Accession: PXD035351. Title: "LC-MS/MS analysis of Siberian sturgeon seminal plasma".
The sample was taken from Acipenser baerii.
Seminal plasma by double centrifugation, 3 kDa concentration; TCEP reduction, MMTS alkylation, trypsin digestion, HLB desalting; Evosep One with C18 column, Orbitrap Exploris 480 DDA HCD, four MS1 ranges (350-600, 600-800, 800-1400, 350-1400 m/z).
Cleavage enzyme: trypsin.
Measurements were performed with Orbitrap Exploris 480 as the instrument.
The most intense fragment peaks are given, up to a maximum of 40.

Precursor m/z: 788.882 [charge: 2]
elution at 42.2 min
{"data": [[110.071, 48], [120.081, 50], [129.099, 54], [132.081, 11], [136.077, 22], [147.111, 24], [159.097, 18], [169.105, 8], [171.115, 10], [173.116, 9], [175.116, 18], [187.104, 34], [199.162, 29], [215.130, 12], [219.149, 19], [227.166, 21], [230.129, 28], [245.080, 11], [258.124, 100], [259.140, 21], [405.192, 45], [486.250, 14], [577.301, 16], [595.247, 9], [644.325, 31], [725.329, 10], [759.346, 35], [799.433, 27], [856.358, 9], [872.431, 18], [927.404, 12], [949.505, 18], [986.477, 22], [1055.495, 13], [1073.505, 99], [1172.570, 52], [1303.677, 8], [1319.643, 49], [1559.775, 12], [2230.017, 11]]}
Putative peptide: AWFVSNIDGTHMAK - 99%
PTMs: none
Molecular formula: C71H105N19O20S
Calculated monoisotopic mass: 1575.7504 Da
Share of listed intensity explained: 60%
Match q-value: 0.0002
Order not fixed by the main ion series: A1-W2, G9-T10, H11-A13
What each peak is: {"147.111": "y1", "486.250": "y4", "644.325": "y6", "759.346": "y7", "872.431": "y8", "986.477": "y9", "1073.505": "y10", "1172.570": "y11", "1319.643": "y12", "258.124": "b2", "405.192": "b3", "1055.495": "y10-H2O", "230.129": "a2", "110.071": "imm(H)", "120.081": "imm(F)"}